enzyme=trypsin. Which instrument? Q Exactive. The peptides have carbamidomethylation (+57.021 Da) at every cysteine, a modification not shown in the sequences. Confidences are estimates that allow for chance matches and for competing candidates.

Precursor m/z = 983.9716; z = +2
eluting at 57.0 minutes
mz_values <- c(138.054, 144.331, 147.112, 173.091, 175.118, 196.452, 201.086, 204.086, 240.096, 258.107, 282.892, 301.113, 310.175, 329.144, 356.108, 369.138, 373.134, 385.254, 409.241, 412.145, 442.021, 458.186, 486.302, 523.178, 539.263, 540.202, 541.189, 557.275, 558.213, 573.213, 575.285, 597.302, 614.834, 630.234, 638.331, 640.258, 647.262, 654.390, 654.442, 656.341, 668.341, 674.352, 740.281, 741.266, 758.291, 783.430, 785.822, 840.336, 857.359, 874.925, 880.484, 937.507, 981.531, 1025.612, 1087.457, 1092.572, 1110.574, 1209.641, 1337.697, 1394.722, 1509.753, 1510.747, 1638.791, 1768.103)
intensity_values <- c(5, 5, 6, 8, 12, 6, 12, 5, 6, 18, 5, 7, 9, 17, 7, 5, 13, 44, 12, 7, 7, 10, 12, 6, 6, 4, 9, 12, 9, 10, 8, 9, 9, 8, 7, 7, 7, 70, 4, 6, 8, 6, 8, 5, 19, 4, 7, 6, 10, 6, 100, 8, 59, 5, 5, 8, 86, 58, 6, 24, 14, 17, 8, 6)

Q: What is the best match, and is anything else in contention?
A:
  AEQEDGQVETPEPATPLR (prob. 99%)

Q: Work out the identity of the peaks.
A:
a2	173.091
y1	175.118
b2	201.086
internal EQ-H2O	240.096
internal EQ	258.107
internal DGQ	301.113
b3	329.144
internal QED	373.134
y3	385.254
b4	458.186
y4	486.302
b5	573.213
b6	630.234
y6	654.390
b7-H2O	740.281
b7-NH3	741.266
b7	758.291
y7	783.430
b8-NH3	840.336
b8	857.359
y16-H2O++	874.925
y8	880.484
y9	981.531
b10	1087.457
y10-H2O	1092.572
y10	1110.574
y11	1209.641
y12	1337.697
y13	1394.722
y14	1509.753
y14 isotope	1510.747
y15	1638.791

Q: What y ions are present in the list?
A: y1, y3, y4, y6, y7, y8, y9, y10, y11, y12, y13, y14 and y15.